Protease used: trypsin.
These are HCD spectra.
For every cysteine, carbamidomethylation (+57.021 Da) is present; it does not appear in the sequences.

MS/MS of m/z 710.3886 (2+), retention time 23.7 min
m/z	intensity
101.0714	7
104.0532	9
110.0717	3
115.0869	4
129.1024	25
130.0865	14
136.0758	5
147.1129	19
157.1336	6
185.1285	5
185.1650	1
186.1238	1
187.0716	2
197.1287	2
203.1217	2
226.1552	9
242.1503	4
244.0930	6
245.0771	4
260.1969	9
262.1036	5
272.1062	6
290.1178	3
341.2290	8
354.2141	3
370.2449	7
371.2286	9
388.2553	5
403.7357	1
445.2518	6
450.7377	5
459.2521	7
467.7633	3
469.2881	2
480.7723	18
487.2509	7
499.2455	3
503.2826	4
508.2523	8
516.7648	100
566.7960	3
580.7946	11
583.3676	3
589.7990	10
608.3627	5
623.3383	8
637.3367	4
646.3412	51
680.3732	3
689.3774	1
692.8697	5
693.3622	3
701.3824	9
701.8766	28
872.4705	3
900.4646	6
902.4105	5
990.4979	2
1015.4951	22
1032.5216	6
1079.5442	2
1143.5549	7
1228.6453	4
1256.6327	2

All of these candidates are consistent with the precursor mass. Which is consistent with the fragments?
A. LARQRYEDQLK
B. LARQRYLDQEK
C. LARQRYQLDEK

Choose A, LARQRYEDQLK.

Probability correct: 0.99
Annotated peaks: immonium Q at 101.0714; y1-H2O at 129.1024; y1-NH3 at 130.0865; immonium Y at 136.0758; y1 at 147.1129; a2 at 157.1336; b2 at 185.1285; internal-QL at 242.1503; internal-DQ at 244.0930; internal-ED at 245.0771; y2 at 260.1969; b3 at 341.2290; y3-H2O at 370.2449; y3-NH3 at 371.2286; y3 at 388.2553; b7-NH3^2 at 450.7377; b7^2 at 459.2521; b4 at 469.2881; y4 at 503.2826; b8-NH3^2 at 508.2523; b8^2 at 516.7648; b9^2 at 580.7946; b5-NH3 at 608.3627; b10^2 at 637.3367; parent-H2O^2 at 701.3824; parent-NH3^2 at 701.8766; b7-NH3 at 900.4646; b8-NH3 at 1015.4951; b8 at 1032.5216; y8 at 1079.5442; b9-NH3 at 1143.5549; b10-NH3 at 1256.6327